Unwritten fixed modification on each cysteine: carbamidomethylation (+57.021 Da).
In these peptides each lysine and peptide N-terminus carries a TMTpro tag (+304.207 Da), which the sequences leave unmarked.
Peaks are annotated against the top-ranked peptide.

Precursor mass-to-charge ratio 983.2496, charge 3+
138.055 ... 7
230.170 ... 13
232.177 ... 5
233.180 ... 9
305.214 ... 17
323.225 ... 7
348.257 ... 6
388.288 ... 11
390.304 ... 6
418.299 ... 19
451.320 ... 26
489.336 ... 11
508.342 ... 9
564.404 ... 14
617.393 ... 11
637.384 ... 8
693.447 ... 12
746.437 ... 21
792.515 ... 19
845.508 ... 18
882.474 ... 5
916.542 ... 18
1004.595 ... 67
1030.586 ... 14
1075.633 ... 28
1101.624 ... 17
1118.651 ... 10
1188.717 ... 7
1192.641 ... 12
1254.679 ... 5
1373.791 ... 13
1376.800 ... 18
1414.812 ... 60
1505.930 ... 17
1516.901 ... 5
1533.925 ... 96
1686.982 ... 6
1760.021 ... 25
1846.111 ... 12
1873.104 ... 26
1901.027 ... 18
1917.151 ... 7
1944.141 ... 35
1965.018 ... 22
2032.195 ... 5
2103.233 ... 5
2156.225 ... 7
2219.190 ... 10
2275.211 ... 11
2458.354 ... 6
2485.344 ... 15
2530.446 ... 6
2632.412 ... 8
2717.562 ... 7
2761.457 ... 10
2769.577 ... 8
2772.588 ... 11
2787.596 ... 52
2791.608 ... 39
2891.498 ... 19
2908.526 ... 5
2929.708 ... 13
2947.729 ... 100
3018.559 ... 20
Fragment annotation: 451.320 -> y1+ +K | 564.404 -> y2+ +L | 693.447 -> y3+ +E | 792.515 -> y4+ +V | 1004.595 -> y6+ +PD | 1075.633 -> y7+ +A | 1188.717 -> y8+ +I | 1414.812 -> y10+ +PE | 2032.195 -> y13+ +NAK | 2103.233 -> y14+ +A | 2530.446 -> y18+ | 418.299 -> b1+ +L | 489.336 -> b2+ +A | 617.393 -> b3+ +Q | 746.437 -> b4+ +E | 845.508 -> b5+ +V | 916.542 -> b6+ +A | 1030.586 -> b7+ +N | 1101.624 -> b8+ +A | 1533.925 -> b9+ +K | 1760.021 -> b11+ +PE | 1873.104 -> b12+ +I | 1944.141 -> b13+ +A | 2156.225 -> b15+ +PD | 1516.901 -> b9-NH3+ | 390.304 -> a1+ | 1505.930 -> a9+ | 2947.729 -> p+ | 305.214 -> whole tag
Top hit: LAQEVANAKPEIAPDVELK (near certain, 99%)
PTMs: only the fixed ones
Formula: C114[13C]21H226N26[15N]6O39
Theoretical neutral mass: 2946.7212 Da
Precursor error: +2.0 ppm
Intensity explained: 62%
Bond coverage: 16 of 18

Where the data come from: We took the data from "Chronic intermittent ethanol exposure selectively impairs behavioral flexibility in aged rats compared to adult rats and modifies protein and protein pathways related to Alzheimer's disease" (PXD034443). Material from Rattus norvegicus was analysed. Sample details: material: hippocampus; time: aged (70 weeks old at start); tmt mix: ethanol gavage and water gavage rats; fraction: 2. The protein sample was treated with trypsin for digestion. Which instrument? Q Exactive HF.